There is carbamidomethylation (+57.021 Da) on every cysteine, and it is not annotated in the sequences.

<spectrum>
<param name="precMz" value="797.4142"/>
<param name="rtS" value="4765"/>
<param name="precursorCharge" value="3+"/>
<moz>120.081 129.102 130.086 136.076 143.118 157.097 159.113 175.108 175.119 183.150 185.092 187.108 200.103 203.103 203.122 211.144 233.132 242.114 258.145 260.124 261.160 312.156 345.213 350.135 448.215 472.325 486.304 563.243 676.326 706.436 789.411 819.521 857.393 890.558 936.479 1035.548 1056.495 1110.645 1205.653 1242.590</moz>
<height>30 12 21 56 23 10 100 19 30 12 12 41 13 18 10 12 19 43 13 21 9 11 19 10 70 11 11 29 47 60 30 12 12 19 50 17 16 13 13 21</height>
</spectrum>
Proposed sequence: SVAQCTQRPVDIVFLLDGSER
How sure: near certain
PTMs: only the fixed ones
Theoretical neutral mass: 2389.2060 Da
Precursor mass error: +6.2 ppm
Measured neutral mass: 2389.221 Da
Residues whose order the peaks leave open: S1-V2, Q4-D11, G18-E20
Annotated peaks: 175.12: y1, 448.22: y4, 563.24: y5, 676.33: y6, 789.41: y7, 936.48: y8, 1035.55: y9, 187.11: b2, 258.15: b3, 1242.59: b11, 159.11: a2, 200.10: int. AQ, 261.16: int. FL, 312.16: int. PVD, 120.08: imm. F

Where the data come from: This one is from Homo sapiens. Sample details: clinical group: histologically normal; time: adult; material: rectum; extract: basic reversed-phase peptide fractionation; method: basic reversed-phase fractionation, LTQ Orbitrap Elite; fraction: 21. Fragmentation was done with HCD.